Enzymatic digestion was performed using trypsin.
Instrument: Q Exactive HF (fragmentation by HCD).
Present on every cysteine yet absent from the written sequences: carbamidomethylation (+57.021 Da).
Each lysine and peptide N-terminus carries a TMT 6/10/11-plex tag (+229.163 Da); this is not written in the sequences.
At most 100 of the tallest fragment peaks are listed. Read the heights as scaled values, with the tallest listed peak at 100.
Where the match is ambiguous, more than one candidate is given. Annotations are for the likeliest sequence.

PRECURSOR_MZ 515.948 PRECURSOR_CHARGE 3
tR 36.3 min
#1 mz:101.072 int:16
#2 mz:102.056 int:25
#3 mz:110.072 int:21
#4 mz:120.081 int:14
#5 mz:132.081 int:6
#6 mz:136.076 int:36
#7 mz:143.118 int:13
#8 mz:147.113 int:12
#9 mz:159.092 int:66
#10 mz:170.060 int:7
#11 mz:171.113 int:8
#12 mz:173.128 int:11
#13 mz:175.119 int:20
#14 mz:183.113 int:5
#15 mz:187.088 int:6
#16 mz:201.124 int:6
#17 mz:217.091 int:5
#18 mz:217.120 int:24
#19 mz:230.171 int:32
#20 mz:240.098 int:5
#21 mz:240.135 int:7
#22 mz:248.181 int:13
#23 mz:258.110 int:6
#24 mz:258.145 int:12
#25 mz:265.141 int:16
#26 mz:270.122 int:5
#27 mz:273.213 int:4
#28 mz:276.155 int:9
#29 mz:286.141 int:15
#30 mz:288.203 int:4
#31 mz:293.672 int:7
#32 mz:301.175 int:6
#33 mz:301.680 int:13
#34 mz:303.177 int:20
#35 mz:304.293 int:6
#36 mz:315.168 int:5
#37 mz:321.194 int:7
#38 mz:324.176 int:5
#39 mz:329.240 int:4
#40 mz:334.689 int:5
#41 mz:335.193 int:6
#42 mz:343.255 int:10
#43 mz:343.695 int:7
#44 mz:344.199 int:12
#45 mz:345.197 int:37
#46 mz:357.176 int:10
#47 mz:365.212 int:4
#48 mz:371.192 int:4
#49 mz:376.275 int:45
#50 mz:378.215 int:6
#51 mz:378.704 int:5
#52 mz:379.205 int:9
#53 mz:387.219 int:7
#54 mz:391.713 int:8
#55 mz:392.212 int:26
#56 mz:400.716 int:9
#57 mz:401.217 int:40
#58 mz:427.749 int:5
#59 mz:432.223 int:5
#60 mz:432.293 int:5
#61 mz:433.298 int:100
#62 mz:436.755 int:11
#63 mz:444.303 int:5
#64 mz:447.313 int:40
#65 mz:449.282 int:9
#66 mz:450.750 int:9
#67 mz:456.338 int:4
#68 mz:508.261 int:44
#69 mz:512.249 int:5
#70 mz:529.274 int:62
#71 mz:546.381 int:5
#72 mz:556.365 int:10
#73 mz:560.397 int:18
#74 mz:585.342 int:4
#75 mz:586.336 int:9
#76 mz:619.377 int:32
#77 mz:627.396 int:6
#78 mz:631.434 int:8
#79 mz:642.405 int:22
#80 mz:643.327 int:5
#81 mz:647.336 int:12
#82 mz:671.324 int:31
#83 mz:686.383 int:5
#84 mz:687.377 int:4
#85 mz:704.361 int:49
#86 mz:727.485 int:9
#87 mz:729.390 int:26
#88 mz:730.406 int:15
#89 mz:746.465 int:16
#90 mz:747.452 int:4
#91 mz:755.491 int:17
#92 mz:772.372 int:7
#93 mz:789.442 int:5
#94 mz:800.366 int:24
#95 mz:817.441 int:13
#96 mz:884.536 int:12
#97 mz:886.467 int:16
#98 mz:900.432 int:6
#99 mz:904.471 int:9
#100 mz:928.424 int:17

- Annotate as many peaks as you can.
  imm Q 101.07, imm E 102.06, y1 175.12, whole tag 230.17, y4++ 265.14, y2 303.18, b1 343.26, y3 432.22, y4-NH3 512.25, y4 529.27, b4 647.34, b5 704.36, y6 729.39, b6 817.44, b7-H2O 886.47, b7 904.47

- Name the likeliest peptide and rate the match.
  LCSGGISLPEQR [high, 99%]

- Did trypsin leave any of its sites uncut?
  The peptide contains none.

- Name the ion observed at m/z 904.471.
  The m/z 904.471 peak is b7, meaning the first 7 residues (LCSGGIS), charge 1+.

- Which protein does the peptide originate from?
  Endosome-lysosome associated apoptosis and autophagy regulator 1 (Elapor1, F1MAB2), residues 887 to 898.